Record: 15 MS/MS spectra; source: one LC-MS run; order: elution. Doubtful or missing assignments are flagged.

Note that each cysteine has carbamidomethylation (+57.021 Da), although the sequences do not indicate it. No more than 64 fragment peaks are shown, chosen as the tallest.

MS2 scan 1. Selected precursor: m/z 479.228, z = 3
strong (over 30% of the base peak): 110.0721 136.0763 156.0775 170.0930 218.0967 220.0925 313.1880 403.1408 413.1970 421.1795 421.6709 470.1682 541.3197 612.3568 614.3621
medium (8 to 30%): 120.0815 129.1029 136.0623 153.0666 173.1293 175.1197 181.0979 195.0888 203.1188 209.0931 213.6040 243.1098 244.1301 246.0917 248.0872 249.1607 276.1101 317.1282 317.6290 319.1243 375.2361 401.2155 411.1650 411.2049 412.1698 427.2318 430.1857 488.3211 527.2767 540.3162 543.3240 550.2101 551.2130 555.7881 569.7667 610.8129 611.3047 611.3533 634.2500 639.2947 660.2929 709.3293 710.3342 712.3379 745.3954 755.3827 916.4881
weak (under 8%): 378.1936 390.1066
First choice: VQGHNSS(+79.97)GTLSIR
Match confidence: 0.40
Next best: VQGHNS(+79.97)SGTLSIR 0.30; VQGHNSSGT(+79.97)LSIR 0.20
The site of the modification is ambiguous.
Fragment assignments, assuming the first:
- 110.0721: immonium H
- 175.1197: y_1
- 375.2361: y_3
- 488.3211: y_4
- 527.2767: y_10-H3PO4++
- 555.7881: y_11-H3PO4++
- 660.2929: y_12-NH3++
- 916.4881: y_9-H3PO4

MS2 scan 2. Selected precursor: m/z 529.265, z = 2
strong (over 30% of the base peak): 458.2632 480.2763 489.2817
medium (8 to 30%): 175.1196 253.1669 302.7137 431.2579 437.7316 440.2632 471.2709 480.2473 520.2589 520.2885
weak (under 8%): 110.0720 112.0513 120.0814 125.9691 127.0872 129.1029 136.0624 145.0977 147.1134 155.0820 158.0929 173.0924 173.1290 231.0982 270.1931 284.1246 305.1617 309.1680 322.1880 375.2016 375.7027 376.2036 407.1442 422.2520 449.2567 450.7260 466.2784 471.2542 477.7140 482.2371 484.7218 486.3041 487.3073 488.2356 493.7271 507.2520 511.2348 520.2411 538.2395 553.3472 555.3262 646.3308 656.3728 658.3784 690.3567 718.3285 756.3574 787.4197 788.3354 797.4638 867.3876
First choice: IRTS(+79.97)PTFR
Match confidence: 0.90
Next best: IRT(+79.97)SPTFR 0.10
The site of the modification is ambiguous.
Share of listed intensity explained: 43%
Fragment assignments, assuming the first:
- 120.0814: immonium F
- 158.0929: y_1-NH3
- 175.1196: y_1
- 253.1669: b_2-NH3
- 270.1931: b_2
- 305.1617: y_2-NH3
- 322.1880: y_2
- 440.2632: b_4-H3PO4
- 480.2763: precursor-H3PO4++
- 520.2589: precursor-H2O++
- 520.2885: y_4
- 538.2395: b_4
- 690.3567: y_6-H3PO4
- 718.3285: b_6-H2O
- 788.3354: y_6

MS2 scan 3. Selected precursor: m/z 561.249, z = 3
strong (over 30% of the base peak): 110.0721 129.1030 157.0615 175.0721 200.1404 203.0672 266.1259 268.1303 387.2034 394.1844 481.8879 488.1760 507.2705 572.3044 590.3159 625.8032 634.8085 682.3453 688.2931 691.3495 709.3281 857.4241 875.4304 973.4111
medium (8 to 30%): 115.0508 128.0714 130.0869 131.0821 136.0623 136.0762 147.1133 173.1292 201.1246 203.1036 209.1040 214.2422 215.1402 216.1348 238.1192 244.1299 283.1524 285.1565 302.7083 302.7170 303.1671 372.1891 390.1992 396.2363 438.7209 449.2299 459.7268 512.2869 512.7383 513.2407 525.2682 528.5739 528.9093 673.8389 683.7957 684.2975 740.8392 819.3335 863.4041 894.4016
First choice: SDIGAHQPGMSLSSS(+79.97)K
Match confidence: 0.70
Next best: SDIGAHQPGMSLSS(+79.97)SK 0.20; SDIGAHQPGMSLS(+79.97)SSK 0.05
The site of the modification is ambiguous.
Fragment assignments, assuming the first:
- 110.0721: immonium H
- 129.1030: y_1-H2O
- 130.0869: y_1-NH3
- 147.1133: y_1
- 175.0721: a_2
- 203.0672: b_2
- 216.1348: y_2-H3PO4
- 266.1259: internal GAH
- 303.1671: y_3-H3PO4
- 390.1992: y_4-H3PO4
- 394.1844: internal GAHQ
- 488.1760: y_4
- 590.3159: y_6-H3PO4
- 634.8085: y_13-H3PO4++
- 683.7957: y_13++
- 684.2975: y_13++ M+1
- 688.2931: y_6
- 691.3495: y_14-H3PO4++
- 709.3281: b_7
- 819.3335: y_7
- 863.4041: b_9
- 875.4304: y_9-H3PO4
- 973.4111: y_9

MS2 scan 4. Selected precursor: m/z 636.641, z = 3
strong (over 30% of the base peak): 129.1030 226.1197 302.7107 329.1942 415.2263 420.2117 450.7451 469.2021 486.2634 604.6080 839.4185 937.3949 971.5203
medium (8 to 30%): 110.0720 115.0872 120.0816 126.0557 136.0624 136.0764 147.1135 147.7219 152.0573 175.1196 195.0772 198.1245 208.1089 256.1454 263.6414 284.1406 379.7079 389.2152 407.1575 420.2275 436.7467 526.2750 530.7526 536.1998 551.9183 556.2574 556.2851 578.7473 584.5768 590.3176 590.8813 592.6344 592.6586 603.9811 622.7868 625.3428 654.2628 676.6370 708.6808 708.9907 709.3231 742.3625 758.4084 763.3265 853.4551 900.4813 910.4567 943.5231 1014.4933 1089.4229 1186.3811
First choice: HRPQAPAAAAPWSAS(+79.97)PGR
Match confidence: 0.90
Next best: HRPQAPAAAAPWS(+79.97)ASPGR 0.10
The site of the modification is ambiguous.
Share of listed intensity explained: 59%
Fragment assignments, assuming the first:
- 110.0720: immonium H
- 175.1196: y_1
- 198.1245: internal PQ-CO
- 226.1197: internal PQ
- 256.1454: internal PW-CO
- 284.1406: internal PW
- 329.1942: y_3
- 379.7079: b_7++
- 415.2263: b_8++
- 420.2117: y_8-H3PO4++
- 450.7451: b_9++
- 469.2021: y_8++
- 486.2634: b_10++
- 526.2750: b_11-NH3++
- 556.2851: y_6-H3PO4
- 590.3176: b_5
- 603.9811: precursor-H3PO4+++
- 654.2628: y_6
- 742.3625: y_7-H3PO4
- 758.4084: b_7
- 839.4185: y_8-H3PO4
- 900.4813: b_9
- 910.4567: y_9-H3PO4
- 937.3949: y_8
- 943.5231: a_10
- 971.5203: b_10

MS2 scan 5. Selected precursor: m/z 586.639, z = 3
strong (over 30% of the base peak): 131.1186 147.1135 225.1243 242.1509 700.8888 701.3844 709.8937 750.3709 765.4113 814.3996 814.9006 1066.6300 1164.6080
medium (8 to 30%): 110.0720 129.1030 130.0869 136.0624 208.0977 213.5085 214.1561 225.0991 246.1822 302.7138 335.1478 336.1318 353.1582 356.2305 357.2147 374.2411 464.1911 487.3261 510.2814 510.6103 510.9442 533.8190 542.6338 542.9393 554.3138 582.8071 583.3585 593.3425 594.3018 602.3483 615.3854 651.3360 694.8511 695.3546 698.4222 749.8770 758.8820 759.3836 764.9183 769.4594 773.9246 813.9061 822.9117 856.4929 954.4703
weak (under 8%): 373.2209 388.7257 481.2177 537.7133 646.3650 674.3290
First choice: LQQSHPLSAT(+79.97)QIQVK
Match confidence: 0.80
Next best: LQQSHPLS(+79.97)ATQIQVK 0.20
The site of the modification is ambiguous.
Fragment assignments, assuming the first:
- 110.0720: immonium H
- 129.1030: y_1-H2O
- 130.0869: y_1-NH3
- 147.1135: y_1
- 214.1561: a_2
- 225.0991: internal SH
- 225.1243: b_2-NH3
- 242.1509: b_2
- 246.1822: y_2
- 335.1478: internal QSH-H2O
- 353.1582: internal QSH
- 356.2305: y_3-H2O
- 357.2147: y_3-NH3
- 374.2411: y_3
- 481.2177: internal QQSH
- 487.3261: y_4
- 533.8190: y_10-H3PO4++
- 582.8071: y_10++
- 594.3018: b_5
- 602.3483: y_11-H3PO4++
- 615.3854: y_5
- 651.3360: y_11++
- 674.3290: b_6-NH3
- 694.8511: y_12++
- 695.3546: y_12++ M+1
- 698.4222: y_6-H3PO4
- 709.8937: y_13-H3PO4++
- 749.8770: y_13-H2O++
- 750.3709: y_13-NH3++
- 758.8820: y_13++
- 759.3836: y_13++ M+1
- 769.4594: y_7-H3PO4
- 773.9246: y_14-H3PO4++
- 813.9061: y_14-H2O++
- 814.3996: y_14-NH3++
- 814.9006: y_14-NH3++ M+1
- 822.9117: y_14++
- 856.4929: y_8-H3PO4
- 954.4703: y_8
- 1066.6300: y_10-H3PO4
- 1164.6080: y_10

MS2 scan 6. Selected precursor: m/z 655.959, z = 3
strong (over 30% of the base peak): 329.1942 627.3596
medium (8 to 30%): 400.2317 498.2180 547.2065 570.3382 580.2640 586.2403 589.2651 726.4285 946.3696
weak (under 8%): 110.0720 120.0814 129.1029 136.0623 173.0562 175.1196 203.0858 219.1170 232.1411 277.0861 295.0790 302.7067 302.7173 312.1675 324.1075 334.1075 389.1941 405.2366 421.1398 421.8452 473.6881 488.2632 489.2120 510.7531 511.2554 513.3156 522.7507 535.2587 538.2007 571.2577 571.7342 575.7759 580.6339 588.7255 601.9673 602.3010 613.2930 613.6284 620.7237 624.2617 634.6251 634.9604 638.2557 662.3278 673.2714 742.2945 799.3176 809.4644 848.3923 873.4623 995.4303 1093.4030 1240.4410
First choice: RS(+79.97)YVSSGEM(+15.99)M(+15.99)VGGLAPGR
Match confidence: 0.99
Share of listed intensity explained: 74%
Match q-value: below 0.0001
Fragment assignments:
- 175.1196: y_1
- 232.1411: y_2
- 277.0861: internal EM(+15.99)
- 295.0790: internal M(+15.99)M(+15.99)
- 312.1675: y_3-NH3
- 324.1075: b_2
- 329.1942: y_3
- 334.1075: internal GEM(+15.99)
- 389.1941: b_3-H3PO4
- 400.2317: y_4
- 421.1398: internal SGEM(+15.99)
- 473.6881: b_8++
- 488.2632: b_4-H3PO4
- 498.2180: b_9-H3PO4++
- 510.7531: y_10++
- 511.2554: y_10++ M+1
- 513.3156: y_5
- 538.2007: b_9-H2O++
- 547.2065: b_9++
- 570.3382: y_6
- 571.7342: b_10-H3PO4++
- 586.2403: b_4
- 620.7237: b_10++
- 627.3596: y_7
- 634.6251: precursor-CH4SO+++
- 662.3278: b_6-H3PO4
- 673.2714: b_5
- 726.4285: y_8
- 742.2945: b_6-H2O
- 799.3176: b_7-H2O
- 809.4644: y_9-CH4SO
- 848.3923: b_8-H3PO4
- 873.4623: y_9
- 946.3696: b_8
- 995.4303: b_9-H3PO4
- 1093.4030: b_9
- 1240.4410: b_10

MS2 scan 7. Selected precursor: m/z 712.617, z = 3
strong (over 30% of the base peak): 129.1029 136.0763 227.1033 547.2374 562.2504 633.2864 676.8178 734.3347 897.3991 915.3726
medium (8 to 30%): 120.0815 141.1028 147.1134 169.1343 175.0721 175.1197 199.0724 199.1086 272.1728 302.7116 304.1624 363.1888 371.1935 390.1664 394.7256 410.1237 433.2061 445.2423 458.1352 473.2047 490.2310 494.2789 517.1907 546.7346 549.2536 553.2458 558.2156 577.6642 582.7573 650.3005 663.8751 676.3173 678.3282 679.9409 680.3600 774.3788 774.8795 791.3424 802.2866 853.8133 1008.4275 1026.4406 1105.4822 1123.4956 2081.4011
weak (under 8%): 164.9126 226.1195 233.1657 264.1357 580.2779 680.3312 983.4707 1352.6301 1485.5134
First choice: DSGQESES(+79.97)IPEYTAEEER
Match confidence: 0.60
Next best: DSGQES(+79.97)ESIPEYTAEEER 0.35
The site of the modification is ambiguous.
Fragment assignments, assuming the first:
- 136.0763: immonium Y
- 175.0721: a_2
- 175.1197: y_1
- 199.1086: internal PE-CO
- 227.1033: internal PE
- 304.1624: y_2
- 390.1664: internal PEY
- 433.2061: y_3
- 517.1907: b_5
- 553.2458: y_9-H2O++
- 562.2504: y_4
- 633.2864: y_5
- 734.3347: y_6
- 802.2866: b_8-H3PO4
- 897.3991: y_7
- 915.3726: b_9-H3PO4
- 1008.4275: y_8-H2O
- 1026.4406: y_8
- 1105.4822: y_9-H2O
- 1123.4956: y_9

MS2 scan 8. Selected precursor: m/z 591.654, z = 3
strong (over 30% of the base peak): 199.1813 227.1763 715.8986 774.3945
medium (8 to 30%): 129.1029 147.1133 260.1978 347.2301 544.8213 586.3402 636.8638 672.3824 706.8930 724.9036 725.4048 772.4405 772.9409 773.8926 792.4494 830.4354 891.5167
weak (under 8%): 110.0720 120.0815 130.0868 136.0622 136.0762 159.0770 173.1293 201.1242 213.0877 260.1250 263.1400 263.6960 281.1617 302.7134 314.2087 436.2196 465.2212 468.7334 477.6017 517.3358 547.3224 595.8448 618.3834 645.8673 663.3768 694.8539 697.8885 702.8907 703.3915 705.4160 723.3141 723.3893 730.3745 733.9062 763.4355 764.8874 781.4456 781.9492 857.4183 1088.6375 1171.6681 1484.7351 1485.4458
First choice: ILSATTS(+79.97)KVSSTGLSLK
Match confidence: 0.90
Next best: ILSAT(+79.97)TSKVSSTGLSLK 0.05
The site of the modification is ambiguous.
Share of listed intensity explained: 58%
Fragment assignments, assuming the first:
- 129.1029: y_1-H2O
- 130.0868: y_1-NH3
- 147.1133: y_1
- 159.0770: internal SA
- 173.1293: internal LS-CO
- 199.1813: a_2
- 201.1242: internal LS
- 227.1763: b_2
- 260.1250: internal SAT
- 260.1978: y_2
- 314.2087: b_3
- 347.2301: y_3
- 517.3358: y_5
- 544.8213: y_11-H3PO4++
- 618.3834: y_6
- 645.8673: y_13-H3PO4++
- 694.8539: y_13++
- 705.4160: y_7
- 724.9036: y_15-H3PO4++
- 725.4048: y_15-H3PO4++ M+1
- 730.3745: y_14++
- 764.8874: y_15-H2O++
- 773.8926: y_15++
- 774.3945: y_15++ M+1
- 781.4456: y_16-H3PO4++
- 781.9492: y_16-H3PO4++ M+1
- 792.4494: y_8
- 830.4354: y_16++
- 891.5167: y_9
- 1088.6375: y_11-H3PO4

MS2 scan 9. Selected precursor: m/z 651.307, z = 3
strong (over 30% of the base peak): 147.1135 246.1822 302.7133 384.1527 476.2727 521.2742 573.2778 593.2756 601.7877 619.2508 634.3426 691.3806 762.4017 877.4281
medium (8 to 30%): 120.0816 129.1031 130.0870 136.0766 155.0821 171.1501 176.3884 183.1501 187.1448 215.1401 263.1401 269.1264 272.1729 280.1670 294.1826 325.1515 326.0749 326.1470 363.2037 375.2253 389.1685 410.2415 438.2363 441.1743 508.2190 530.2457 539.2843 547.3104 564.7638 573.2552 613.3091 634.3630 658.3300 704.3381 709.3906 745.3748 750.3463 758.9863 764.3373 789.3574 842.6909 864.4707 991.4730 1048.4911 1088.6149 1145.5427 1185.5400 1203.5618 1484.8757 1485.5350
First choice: TGS(+79.97)PLTIGPGNDQSATEVK
Match confidence: 0.90
Next best: T(+79.97)GSPLTIGPGNDQSATEVK 0.10
The site of the modification is ambiguous.
Share of listed intensity explained: 67%
Fragment assignments, assuming the first:
- 129.1031: y_1-H2O
- 130.0870: y_1-NH3
- 147.1135: y_1
- 155.0821: internal GP
- 187.1448: internal LT-CO
- 215.1401: internal LT
- 246.1822: y_2
- 269.1264: internal PGN
- 325.1515: b_4-H3PO4
- 326.0749: b_3
- 326.1470: internal GPGN
- 375.2253: y_3
- 384.1527: internal PGND
- 389.1685: internal SATE
- 438.2363: b_5-H3PO4
- 476.2727: y_4
- 539.2843: b_6-H3PO4
- 547.3104: y_5
- 564.7638: y_11-NH3++
- 573.2778: y_11++
- 593.2756: y_12-NH3++
- 601.7877: y_12++
- 619.2508: b_6-H2O
- 634.3426: y_6
- 658.3300: y_13++
- 709.3906: b_8-H3PO4
- 745.3748: y_7-NH3
- 750.3463: b_7
- 762.4017: y_7
- 789.3574: b_8-H2O
- 877.4281: y_8
- 991.4730: y_9
- 1048.4911: y_10
- 1145.5427: y_11
- 1185.5400: y_12-NH3

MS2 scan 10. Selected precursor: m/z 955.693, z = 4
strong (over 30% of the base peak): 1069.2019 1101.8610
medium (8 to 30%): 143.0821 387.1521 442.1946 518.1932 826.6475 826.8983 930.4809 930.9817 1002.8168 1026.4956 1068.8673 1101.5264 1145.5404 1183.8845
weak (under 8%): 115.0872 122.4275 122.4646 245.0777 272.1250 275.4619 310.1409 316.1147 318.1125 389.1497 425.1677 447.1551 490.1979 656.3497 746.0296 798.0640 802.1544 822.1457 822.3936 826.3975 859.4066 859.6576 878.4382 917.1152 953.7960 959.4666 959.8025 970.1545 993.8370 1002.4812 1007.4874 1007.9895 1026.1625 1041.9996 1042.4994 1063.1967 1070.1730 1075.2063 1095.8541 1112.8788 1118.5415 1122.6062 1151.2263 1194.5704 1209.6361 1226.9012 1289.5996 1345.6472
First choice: AAEDMPEAEQDLERPPT(+79.97)PAGGRPDSPGLQAPAGQQR
Match confidence: 0.85
Share of listed intensity explained: 24%
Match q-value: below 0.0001
Fragment assignments:
- 115.0872: a_2
- 143.0821: b_2
- 272.1250: b_3
- 387.1521: b_4
- 490.1979: a_5
- 518.1932: b_5
- 656.3497: y_6
- 878.4382: y_25+++
- 930.4809: y_19++
- 930.9817: y_19++ M+1
- 959.4666: y_27+++
- 959.8025: y_27+++ M+1
- 1002.4812: y_28+++
- 1026.1625: y_29+++
- 1101.5264: y_31+++
- 1122.6062: y_11
- 1209.6361: y_12

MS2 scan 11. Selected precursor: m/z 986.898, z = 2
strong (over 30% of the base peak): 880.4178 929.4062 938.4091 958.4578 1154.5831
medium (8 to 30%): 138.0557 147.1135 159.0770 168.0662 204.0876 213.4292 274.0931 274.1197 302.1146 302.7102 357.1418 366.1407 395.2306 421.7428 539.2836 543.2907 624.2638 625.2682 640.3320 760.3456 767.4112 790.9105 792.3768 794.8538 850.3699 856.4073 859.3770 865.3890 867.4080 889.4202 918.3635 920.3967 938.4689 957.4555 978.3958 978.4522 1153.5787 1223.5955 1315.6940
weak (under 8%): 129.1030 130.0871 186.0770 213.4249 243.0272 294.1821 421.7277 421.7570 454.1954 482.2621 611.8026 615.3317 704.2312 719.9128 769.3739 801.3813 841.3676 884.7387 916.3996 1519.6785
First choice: SAES(+79.97)PTS(+79.97)PVTSETGSTFK
Match confidence: 0.95
Share of listed intensity explained: 23%
Fragment assignments:
- 129.1030: y_1-H2O
- 130.0871: y_1-NH3
- 147.1135: y_1
- 159.0770: b_2
- 294.1821: y_2
- 357.1418: b_4-H3PO4
- 395.2306: y_3
- 454.1954: b_5-H3PO4
- 482.2621: y_4
- 539.2836: y_5
- 611.8026: y_12-H3PO4++
- 640.3320: y_6
- 769.3739: y_7
- 856.4073: y_8
- 918.3635: b_9-H3PO4
- 957.4555: y_9
- 1153.5787: y_11
- 1154.5831: y_11 M+1

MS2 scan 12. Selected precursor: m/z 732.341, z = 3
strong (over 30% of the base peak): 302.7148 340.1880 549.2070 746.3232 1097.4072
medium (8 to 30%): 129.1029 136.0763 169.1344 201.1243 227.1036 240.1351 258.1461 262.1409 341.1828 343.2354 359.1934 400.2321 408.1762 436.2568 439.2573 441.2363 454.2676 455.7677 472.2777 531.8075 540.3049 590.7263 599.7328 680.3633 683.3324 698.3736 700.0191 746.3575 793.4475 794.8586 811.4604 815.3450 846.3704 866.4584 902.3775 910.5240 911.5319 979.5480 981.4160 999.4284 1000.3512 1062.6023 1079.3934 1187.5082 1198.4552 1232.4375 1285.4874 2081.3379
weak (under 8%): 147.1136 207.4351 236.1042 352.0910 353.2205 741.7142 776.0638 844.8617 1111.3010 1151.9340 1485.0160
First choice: LGSLTPEIVSTPSS(+79.97)PEEEDK
Match confidence: 0.99
Share of listed intensity explained: 70%
Fragment assignments:
- 129.1029: y_1-H2O
- 147.1136: y_1
- 201.1243: internal SL
- 227.1036: internal PE
- 240.1351: b_3-H2O
- 258.1461: b_3
- 262.1409: y_2
- 340.1880: internal PEI
- 352.0910: internal PSS(+79.97)
- 353.2205: b_4-H2O
- 359.1934: internal GSLT
- 408.1762: y_7-H3PO4++
- 439.2573: internal PEIV
- 441.2363: internal LTPE
- 454.2676: b_5-H2O
- 472.2777: b_5
- 549.2070: y_9++
- 590.7263: y_10-H2O++
- 599.7328: y_10++
- 680.3633: b_7-H2O
- 698.3736: b_7
- 746.3232: y_6
- 793.4475: b_8-H2O
- 811.4604: b_8
- 815.3450: y_7-H3PO4
- 902.3775: y_8-H3PO4
- 910.5240: b_9
- 911.5319: b_9 M+1
- 979.5480: b_10-H2O
- 999.4284: y_9-H3PO4
- 1000.3512: y_8
- 1079.3934: y_9-H2O
- 1097.4072: y_9
- 1187.5082: y_11-H3PO4
- 1198.4552: y_10
- 1285.4874: y_11

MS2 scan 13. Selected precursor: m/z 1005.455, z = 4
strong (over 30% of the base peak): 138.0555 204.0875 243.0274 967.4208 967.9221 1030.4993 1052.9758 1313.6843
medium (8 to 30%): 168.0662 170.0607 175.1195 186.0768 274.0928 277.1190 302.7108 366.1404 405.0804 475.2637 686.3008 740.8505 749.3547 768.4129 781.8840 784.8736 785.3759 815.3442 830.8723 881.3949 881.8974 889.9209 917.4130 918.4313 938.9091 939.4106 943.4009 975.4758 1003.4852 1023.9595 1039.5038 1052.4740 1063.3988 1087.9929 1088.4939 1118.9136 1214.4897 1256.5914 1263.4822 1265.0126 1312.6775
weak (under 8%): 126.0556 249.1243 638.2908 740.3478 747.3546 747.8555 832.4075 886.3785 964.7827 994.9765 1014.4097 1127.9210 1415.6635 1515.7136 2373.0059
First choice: (-17.03)-QAAAQPHTEIPEGTTAEEAGIGDTPS(+79.97)LEDEAAGHVTQAR
Match confidence: 0.90
Share of listed intensity explained: 50%
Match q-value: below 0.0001
Fragment assignments:
- 175.1195: y_1
- 475.2637: y_4
- 749.3547: b_15-H2O++
- 768.4129: y_7
- 781.8840: y_15-H3PO4++
- 784.8736: b_16-H2O++
- 785.3759: b_16-H2O++ M+1
- 830.8723: y_15++
- 832.4075: y_16-H3PO4++
- 881.3949: y_16++
- 881.8974: y_16++ M+1
- 889.9209: y_17-H3PO4++
- 917.4130: b_9
- 918.4313: y_18-H3PO4++
- 938.9091: y_17++
- 939.4106: y_17++ M+1
- 967.4208: y_18++
- 967.9221: y_18++ M+1
- 1003.4852: y_20-H3PO4++
- 1023.9595: y_19++
- 1030.4993: b_10
- 1052.4740: y_20++
- 1052.9758: y_20++ M+1
- 1087.9929: y_21++
- 1088.4939: y_21++ M+1
- 1256.5914: b_12
- 1515.7136: b_15

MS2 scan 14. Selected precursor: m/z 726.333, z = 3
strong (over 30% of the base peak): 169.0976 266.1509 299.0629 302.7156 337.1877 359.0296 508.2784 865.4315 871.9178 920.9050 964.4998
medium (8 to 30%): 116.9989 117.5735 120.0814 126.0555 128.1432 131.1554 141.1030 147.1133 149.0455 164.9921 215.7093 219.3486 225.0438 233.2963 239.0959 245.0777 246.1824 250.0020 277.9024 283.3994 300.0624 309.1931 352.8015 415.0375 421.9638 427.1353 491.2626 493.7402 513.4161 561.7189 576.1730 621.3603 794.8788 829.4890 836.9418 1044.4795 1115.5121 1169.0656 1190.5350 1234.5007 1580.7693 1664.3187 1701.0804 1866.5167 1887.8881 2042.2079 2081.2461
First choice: APPAPGPASGGS(+79.97)GEVDELFDVK
Match confidence: 0.55
Next best: APPAPGPAS(+79.97)GGSGEVDELFDVK 0.35
The site of the modification is ambiguous.
Fragment assignments, assuming the first:
- 120.0814: immonium F
- 141.1030: a_2
- 147.1133: y_1
- 169.0976: b_2
- 245.0777: internal DE
- 246.1824: y_2
- 266.1509: b_3
- 309.1931: a_4
- 337.1877: b_4
- 491.2626: b_6
- 508.2784: y_4
- 621.3603: y_5
- 794.8788: y_16-H3PO4++
- 865.4315: y_7
- 871.9178: y_18-H3PO4++
- 920.9050: y_18++
- 964.4998: y_8
- 1044.4795: y_21-H2O++
- 1115.5121: b_14-H3PO4

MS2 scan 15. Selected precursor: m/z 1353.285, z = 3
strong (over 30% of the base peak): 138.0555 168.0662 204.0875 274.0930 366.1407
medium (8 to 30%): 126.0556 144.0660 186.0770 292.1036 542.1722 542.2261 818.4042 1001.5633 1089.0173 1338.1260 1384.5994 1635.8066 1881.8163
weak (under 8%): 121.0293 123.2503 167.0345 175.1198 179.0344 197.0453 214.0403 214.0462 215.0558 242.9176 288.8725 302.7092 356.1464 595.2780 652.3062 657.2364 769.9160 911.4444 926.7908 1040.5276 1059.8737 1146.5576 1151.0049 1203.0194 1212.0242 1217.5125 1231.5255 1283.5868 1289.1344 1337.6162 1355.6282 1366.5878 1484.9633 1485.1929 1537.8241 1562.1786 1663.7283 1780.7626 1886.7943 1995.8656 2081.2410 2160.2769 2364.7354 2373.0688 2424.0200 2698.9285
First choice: DSAAGHLPGSESSSTPGNGATPEEWPALADS(+79.97)PTTLTEALR
Match confidence: 0.60
Fragment assignments:
- 175.1198: y_1
- 652.3062: b_7
- 818.4042: y_15++
- 911.4444: y_16++
- 1001.5633: y_9
- 1089.0173: y_19++
- 1203.0194: b_25-H2O++
- 1212.0242: b_25++
- 1283.5868: y_11
- 1337.6162: y_25++
- 1366.5878: b_15-H2O
- 1384.5994: b_15
- 1537.8241: y_15-H3PO4
- 1635.8066: y_15
- 1780.7626: b_20
- 1881.8163: b_21

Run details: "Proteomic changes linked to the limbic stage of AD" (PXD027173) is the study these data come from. Sampled organism(s): Homo sapiens. Postmortem brain regions affected in the limbic stage of Alzheimer's disease (Braak III-IV) were compared with control brains by global proteomics, acetylation stoichiometry and phosphoproteomics. The regions are total hippocampus, CA1, entorhinal cortex and perirhinal cortex. Only 7 runs are deposited here, all from Alzheimer's disease tissue, mostly phosphoproteome runs. Sample conditions: material: brain tissue, perirhinal cortex; clinical group: Alzheimer's disease (Braak stage III-IV); extract: Fe(III)-IMAC phosphopeptide enrichment. Protease for the digest: trypsin. Recorded with HCD fragmentation (instrument: Q Exactive HF).